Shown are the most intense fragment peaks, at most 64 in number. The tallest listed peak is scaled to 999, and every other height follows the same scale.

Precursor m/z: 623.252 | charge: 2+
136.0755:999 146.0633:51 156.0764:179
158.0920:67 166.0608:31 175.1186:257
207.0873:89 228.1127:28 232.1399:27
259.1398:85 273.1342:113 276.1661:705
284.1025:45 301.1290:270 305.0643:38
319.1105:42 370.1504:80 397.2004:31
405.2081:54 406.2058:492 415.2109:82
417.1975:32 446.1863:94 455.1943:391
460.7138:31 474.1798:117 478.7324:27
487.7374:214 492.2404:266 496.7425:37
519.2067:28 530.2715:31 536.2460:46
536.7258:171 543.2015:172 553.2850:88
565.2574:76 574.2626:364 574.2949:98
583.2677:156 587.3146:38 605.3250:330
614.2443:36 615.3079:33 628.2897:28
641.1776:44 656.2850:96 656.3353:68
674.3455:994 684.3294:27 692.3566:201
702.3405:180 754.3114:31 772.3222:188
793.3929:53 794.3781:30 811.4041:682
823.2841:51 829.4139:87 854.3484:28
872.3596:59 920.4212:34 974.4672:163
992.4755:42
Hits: {"[Acetyl]-MYHS[Phospho]LSETR": "99%"}
Modifications: acetylation on the N-terminus and phosphorylation on S4
Chemical formula: C49H77N14O20PS
Calculated monoisotopic mass: 1244.4897 Da
Bonds covered: 8 of 8
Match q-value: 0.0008
Source protein: TBC1 domain family member 5 (TBC1D5, Q92609)
Residues: 1-9
Protein's organism: Homo sapiens
Observed mass: 1244.489 Da
Order not fixed by the main ion series: none
Ion assignments:
136.0755: Imm-Y
674.3455: y6-H3PO4
276.1661: y2
811.4041: y7-H3PO4
406.2058: y7-H3PO4++
455.1943: y7++
574.2626: prec-H3PO4++
605.3250: y5
301.1290: YH internal
492.2404: y4
175.1186: y1
487.7374: y8-H3PO4++
772.3222: y6
543.2015: b4-H3PO4
536.7258: y8++
974.4672: y8-H3PO4
474.1798: b3
273.1342: YH-CO internal
656.2850: b5-H3PO4
446.1863: a3
259.1398: y2-NH3
158.0920: y1-NH3
872.3596: b7-H3PO4
405.2081: y3
146.0633: a1
823.2841: b6-H2O
641.1776: b4
319.1105: b2-H2O
587.3146: y5-H2O
305.0643: HS[Phospho] internal
614.2443: prec-H2O++
754.3114: y6-H2O

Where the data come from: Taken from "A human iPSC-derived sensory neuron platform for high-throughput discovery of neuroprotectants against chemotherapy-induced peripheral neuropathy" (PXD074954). Species sampled: Homo sapiens. Conditions of this sample: run type: fraction series; extract: Fe-NTA phosphopeptide enrichment; fraction: 5. For digestion, trypsin was used. Mass spectrometer Orbitrap Ascend, fragmentation HCD.